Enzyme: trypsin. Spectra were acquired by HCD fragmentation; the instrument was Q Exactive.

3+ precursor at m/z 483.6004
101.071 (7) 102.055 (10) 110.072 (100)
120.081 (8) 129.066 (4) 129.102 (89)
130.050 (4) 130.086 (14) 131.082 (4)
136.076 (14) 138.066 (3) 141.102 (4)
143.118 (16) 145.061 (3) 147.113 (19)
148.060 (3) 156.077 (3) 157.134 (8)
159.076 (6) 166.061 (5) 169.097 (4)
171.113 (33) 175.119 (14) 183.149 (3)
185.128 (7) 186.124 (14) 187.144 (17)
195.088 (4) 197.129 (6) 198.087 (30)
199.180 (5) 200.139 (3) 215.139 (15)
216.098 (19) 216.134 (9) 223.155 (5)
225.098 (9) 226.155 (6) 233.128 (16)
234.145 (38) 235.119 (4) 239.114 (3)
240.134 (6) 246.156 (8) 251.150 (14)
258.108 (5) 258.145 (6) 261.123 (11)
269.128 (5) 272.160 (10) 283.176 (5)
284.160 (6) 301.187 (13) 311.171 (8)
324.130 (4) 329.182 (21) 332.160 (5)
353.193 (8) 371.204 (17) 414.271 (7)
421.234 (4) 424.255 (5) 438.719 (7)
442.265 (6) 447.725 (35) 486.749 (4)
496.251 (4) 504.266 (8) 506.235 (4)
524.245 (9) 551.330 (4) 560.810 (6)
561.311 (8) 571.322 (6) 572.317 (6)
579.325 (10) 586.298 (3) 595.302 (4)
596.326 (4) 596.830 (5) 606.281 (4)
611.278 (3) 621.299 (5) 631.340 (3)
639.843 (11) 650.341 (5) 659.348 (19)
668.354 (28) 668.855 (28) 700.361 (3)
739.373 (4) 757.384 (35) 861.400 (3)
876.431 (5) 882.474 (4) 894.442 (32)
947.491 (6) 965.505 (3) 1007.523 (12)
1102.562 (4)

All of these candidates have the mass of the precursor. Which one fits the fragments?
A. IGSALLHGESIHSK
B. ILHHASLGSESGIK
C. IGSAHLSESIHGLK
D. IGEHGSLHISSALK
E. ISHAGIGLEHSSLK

The answer is IGSALLHGESIHSK, option A. Matched b and y ion counts: 19 for A, 4 for B, 10 for C, 5 for D and 7 for E.

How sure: firm, 99%
Marked peaks:
ion	m/z
Imm-H	110.07
y1-H2O	129.10
y2	234.15
y7	757.38
y8²⁺	447.73
b2	171.11
y8	894.44
int. GSA-H2O	198.09
y13²⁺+i	668.86
y13²⁺	668.35
b4	329.18
y1	147.11
y13-H2O²⁺	659.35
int. GSA	216.10
y3	371.20
a2	143.12
y1-NH3	130.09
int. LH	251.15
a4	301.19
y9	1007.52
y12²⁺	639.84
Imm-E	102.06
int. SAL	272.16
int. HS	225.10
y2-H2O	216.13
y3-H2O	353.19
int. AL-CO	157.13
b4-H2O	311.17
y10²⁺+i	561.31
y9²⁺	504.27
int. AL	185.13
a5	414.27
y8-H2O²⁺	438.72
y5	571.32
b3-H2O	240.13
int. SA	159.08
b3	258.15
y10²⁺	560.81
b10-H2O	947.49
b5	442.27
y8-H2O	876.43
y11²⁺+i	596.83
int. LH-CO	223.16
b5-H2O	424.26
y7-H2O	739.37
y11²⁺	596.33
int. HG	195.09
int. SA-CO	131.08
int. HGE	324.13
b10	965.51
y6	700.36
int. GS	145.06